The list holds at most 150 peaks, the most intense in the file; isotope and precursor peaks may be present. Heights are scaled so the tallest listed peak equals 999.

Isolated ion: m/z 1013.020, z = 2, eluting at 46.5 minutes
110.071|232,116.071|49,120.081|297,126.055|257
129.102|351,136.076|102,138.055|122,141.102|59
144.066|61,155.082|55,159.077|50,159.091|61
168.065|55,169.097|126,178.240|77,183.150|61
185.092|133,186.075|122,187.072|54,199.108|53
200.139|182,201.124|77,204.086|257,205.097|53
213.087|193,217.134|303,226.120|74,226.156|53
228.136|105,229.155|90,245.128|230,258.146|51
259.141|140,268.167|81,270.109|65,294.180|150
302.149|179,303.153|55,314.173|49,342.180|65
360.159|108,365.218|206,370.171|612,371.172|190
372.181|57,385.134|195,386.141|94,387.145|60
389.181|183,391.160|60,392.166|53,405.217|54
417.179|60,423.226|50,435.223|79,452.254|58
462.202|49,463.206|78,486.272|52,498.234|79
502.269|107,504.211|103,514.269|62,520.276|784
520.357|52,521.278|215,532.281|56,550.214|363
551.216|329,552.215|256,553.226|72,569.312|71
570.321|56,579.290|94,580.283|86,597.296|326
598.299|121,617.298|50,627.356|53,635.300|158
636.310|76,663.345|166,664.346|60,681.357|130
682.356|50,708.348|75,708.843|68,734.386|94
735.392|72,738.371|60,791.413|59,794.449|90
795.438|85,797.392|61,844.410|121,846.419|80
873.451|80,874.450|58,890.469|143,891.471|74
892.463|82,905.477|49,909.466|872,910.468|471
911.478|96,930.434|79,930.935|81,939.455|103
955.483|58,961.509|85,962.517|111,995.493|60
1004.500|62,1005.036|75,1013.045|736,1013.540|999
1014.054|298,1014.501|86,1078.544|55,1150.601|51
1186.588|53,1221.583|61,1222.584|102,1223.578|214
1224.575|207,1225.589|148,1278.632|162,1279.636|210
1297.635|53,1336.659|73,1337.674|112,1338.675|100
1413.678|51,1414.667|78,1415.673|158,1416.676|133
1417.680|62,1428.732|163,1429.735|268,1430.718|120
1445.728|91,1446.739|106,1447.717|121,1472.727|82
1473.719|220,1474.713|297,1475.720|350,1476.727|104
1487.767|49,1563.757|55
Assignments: {"423.226": "y(4)+", "520.276": "y(5)+", "635.300": "y(6)+", "1428.732": "y(14)+", "228.136": "b(2)+", "597.296": "b(6)+", "791.413": "b(8)+", "890.469": "b(9)+", "961.509": "b(10)+", "201.124": "y(2)-H2O+", "258.146": "y(3)-H2O+", "405.217": "y(4)-H2O+", "502.269": "y(5)-H2O+", "617.298": "y(6)-H2O+", "579.290": "b(6)-H2O+", "873.451": "b(9)-NH3+", "1487.767": "b(15)-H2O+", "200.139": "a(2)+", "1004.500": "p-NH3++", "120.081": "imm. F", "521.278": "y(5)+ isotope", "598.299": "b(6)+ isotope", "874.450": "b(9)-NH3+ isotope", "891.471": "b(9)+ isotope", "1429.735": "y(14)+ isotope"}
Matches:
1. QVPSGQPPVASTQLDPFGSL: favoured
2. VQPSGQPPVASTQLDPFGSL: outside chance
The order of two neighbouring residues is in doubt.
Precursor neutral mass: 2024.025 Da

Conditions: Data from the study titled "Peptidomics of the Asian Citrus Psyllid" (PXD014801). The sample analysed here came from Diaphorina citri. Was there a digestion step? No, the peptides were measured without protease treatment. The mass spectrometer used for acquisition was Orbitrap Fusion Lumos.